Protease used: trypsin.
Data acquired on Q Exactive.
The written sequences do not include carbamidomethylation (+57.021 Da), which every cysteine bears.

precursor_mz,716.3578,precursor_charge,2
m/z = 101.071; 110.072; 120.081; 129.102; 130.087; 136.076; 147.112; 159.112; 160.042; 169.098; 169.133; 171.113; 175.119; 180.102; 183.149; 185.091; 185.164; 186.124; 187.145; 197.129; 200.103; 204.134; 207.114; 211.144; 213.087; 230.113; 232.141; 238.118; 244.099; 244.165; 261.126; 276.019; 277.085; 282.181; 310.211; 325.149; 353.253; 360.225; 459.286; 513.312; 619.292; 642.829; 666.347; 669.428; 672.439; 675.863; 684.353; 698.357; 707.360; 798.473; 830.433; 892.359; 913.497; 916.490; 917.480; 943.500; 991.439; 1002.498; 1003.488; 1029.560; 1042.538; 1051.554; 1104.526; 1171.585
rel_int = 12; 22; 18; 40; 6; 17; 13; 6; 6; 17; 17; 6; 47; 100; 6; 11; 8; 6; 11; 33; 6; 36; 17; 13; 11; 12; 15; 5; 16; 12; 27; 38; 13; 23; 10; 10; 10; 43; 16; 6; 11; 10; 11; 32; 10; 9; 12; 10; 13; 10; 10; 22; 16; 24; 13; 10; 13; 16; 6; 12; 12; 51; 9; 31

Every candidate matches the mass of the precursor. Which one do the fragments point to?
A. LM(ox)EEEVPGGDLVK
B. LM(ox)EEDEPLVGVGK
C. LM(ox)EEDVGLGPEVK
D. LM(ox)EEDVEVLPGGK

Final answer: B, LM(ox)EEDEPLVGVGK. The counts of b and y ions that match are 5 for A, 10 for B, 6 for C and 7 for D.

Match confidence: 99%
Assigned peaks:
360.23 → y4
129.10 → y1-18
204.13 → y2
197.13 → b2-64
669.43 → y7
1171.59 → y11
261.13 → b2
913.50 → y9
459.29 → y5
147.11 → y1
1042.54 → y10
684.35 → precursor-64^2+
798.47 → y8
310.21 → int(PLV)
130.09 → y1-17
186.12 → y2-18